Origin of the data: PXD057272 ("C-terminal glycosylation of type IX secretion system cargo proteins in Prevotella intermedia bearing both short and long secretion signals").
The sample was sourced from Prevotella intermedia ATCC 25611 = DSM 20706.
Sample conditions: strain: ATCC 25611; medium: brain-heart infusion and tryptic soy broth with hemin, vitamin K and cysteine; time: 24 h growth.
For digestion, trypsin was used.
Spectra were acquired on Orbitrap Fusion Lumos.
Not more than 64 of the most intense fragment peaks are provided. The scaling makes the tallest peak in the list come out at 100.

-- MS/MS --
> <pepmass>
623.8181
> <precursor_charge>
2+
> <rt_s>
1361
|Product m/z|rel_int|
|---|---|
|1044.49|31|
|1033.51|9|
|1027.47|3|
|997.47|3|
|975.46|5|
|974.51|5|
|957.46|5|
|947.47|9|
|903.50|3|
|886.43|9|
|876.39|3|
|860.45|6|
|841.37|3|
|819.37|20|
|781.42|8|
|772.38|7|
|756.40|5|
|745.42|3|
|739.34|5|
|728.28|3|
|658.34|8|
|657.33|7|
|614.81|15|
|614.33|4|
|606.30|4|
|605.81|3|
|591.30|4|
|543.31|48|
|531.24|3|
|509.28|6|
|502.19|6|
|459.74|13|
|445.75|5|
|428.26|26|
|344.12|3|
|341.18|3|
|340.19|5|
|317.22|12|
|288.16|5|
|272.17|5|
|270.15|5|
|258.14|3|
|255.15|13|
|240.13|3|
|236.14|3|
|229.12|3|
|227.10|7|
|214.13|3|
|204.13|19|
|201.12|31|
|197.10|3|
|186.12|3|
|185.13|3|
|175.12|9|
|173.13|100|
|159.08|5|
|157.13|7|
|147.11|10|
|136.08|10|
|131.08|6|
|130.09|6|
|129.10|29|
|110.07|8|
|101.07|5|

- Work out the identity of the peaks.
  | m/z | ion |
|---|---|
| 175.12 | y_1 |
| 272.17 | y_2 |
| 428.26 | y_4 |
| 657.33 | y_7 |
| 756.40 | y_8 |
| 1033.51 | y_11 |
| 214.13 | b_2 |
| 819.37 | b_9 |
| 876.39 | b_10 |
| 975.46 | b_11 |
| 255.15 | y_2-17 |
| 197.10 | b_2-17 |
| 947.47 | a_11 |
| 614.81 | precursor-18^2 |
| 136.08 | imm Y |

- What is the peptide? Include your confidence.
  GRGGYVGGDGVPR
Conf.: confident
Close rivals: none close

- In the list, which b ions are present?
  b2, b9, b10 and b11.